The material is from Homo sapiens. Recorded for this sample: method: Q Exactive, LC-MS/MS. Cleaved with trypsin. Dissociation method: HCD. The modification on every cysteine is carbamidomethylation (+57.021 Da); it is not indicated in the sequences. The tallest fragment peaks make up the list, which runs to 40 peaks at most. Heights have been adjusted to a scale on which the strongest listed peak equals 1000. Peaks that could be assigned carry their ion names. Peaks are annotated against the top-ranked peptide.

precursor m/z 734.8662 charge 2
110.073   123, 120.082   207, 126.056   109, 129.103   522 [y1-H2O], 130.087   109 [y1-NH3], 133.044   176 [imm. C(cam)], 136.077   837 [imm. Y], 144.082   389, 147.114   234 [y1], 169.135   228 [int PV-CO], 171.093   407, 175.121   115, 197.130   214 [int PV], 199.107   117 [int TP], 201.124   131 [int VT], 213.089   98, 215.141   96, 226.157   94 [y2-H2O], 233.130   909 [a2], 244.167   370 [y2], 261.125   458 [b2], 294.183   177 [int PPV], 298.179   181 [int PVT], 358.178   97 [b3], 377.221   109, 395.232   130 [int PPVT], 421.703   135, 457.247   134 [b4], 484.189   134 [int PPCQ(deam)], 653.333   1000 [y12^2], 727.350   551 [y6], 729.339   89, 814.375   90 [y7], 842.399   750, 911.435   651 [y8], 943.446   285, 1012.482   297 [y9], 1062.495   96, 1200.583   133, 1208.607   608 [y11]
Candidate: YPPVTPSPPCQ(deam)PK [almost certain, 99%]
Chemical formula: C67H101N15O20S; Calculated monoisotopic mass: 1467.7068 Da; Mass error: +7.5 ppm; Backbone bonds with an ion: 9 of 12; Measured neutral mass: 1467.718 Da